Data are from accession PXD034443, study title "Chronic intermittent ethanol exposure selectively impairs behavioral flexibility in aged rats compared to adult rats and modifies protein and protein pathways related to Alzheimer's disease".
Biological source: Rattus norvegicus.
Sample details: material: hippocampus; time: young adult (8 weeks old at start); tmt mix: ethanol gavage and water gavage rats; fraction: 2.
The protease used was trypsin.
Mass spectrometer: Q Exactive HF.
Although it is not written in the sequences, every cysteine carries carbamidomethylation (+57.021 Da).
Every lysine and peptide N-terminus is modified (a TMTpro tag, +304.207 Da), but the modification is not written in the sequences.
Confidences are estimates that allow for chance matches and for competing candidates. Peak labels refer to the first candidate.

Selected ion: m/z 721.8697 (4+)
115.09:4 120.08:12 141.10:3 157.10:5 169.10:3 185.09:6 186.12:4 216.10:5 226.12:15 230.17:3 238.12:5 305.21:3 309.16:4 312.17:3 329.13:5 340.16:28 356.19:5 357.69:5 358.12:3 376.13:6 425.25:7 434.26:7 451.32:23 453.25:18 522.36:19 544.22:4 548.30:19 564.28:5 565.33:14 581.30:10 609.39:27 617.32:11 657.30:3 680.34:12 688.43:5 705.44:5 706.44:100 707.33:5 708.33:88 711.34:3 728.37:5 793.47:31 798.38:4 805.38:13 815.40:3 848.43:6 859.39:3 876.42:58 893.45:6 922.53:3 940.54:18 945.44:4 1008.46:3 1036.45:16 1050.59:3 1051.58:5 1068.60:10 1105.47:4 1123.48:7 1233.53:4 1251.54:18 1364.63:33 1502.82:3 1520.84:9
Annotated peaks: 451.32 y1, 522.36 y2, 609.39 y3, 706.44 y4, 793.47 y5, 940.54 y6, 1068.60 y7, 1520.84 y11, 434.26 b1, 548.30 b2, 708.33 b3, 805.38 b4, 876.42 b5, 1036.45 b6, 1123.48 b7, 1251.54 b8, 1364.63 b9, 688.43 y4-H2O, 922.53 y6-H2O, 1050.59 y7-H2O, 1051.58 y7-NH3, 1502.82 y11-H2O, 859.39 b5-NH3, 1105.47 b7-H2O, 1233.53 b8-H2O, 680.34 a3, 848.43 a5, 1008.46 a6, 141.10 int(PA-CO), 157.10 int(SP-CO), 169.10 int(PA), 185.09 int(SP), 216.10 int(SQ), 226.12 int(PQ), 329.13 int(CPA), 340.16 int(PQN), 356.19 int(QNI), 358.12 int(CSQ-H2O), 376.13 int(CSQ), 453.25 int(LPQN), 544.22 int(PACSQ), 581.30 int(PQNIQ), 657.30 int(PACSQL), 728.37 int(PQNIQF), 120.08 F immonium, 305.21 whole tag
Candidate sequences:
1. ENCPACSQLPQNIQFSPSAK: secure
Molecular formula: C111[13C]14H200N30[15N]4O39S2
Precursor mass error: -0.3 ppm
Intensity explained: 88%
Bonds covered: 16 of 19
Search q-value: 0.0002
Source protein: NEDD8-activating enzyme E1 catalytic subunit (Uba3, Q99MI7)
Protein's organism: Rattus norvegicus
Measured neutral mass: 2883.450 Da